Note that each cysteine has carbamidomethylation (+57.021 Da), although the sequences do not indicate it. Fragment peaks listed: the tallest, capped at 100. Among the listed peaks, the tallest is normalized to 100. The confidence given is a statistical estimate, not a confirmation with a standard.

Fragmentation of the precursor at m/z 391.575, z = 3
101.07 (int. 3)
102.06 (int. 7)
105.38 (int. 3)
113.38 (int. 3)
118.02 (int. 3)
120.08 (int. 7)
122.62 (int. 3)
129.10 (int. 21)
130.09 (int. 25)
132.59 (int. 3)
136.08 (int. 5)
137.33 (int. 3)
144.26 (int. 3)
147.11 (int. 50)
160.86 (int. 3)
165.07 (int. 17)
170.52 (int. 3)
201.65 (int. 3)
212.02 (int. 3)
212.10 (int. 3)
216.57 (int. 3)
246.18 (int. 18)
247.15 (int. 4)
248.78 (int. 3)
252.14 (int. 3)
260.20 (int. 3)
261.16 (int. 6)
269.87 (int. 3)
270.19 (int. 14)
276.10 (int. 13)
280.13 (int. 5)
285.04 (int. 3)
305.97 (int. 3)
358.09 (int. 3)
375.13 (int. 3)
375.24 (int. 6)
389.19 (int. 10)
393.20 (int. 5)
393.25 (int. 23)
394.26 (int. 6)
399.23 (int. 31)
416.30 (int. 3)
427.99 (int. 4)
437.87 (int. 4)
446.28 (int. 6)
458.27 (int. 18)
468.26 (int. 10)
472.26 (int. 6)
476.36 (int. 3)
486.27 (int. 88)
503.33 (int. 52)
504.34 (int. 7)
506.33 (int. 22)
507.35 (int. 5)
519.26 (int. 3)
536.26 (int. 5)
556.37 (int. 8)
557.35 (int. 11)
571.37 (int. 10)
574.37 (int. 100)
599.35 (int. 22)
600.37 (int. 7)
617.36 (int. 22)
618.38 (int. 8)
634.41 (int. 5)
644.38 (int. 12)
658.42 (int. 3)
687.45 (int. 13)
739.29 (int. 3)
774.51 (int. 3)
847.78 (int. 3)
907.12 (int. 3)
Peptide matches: {"RLESLASRLK": "near certain"}
Modified residues: none
Molecular formula: C50H93N17O15
Protein: Unconventional myosin-XVIIIa (MYO18A, Q92614)
Taxon: Homo sapiens
Neutral mass: 1171.703 Da
Order not fixed by the main ion series: R1-L2, S7-R8
Identified fragments:
102.06 imm. E
129.10 y1-18
130.09 y1-17
147.11 y1
260.20 y2
270.19 b2
399.23 b3
458.27 a4
486.27 b4
503.33 y4
574.37 y5
599.35 b5
687.45 y6

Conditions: The origin of the sample is Homo sapiens. enzyme=trypsin. Fragmentation mode: HCD.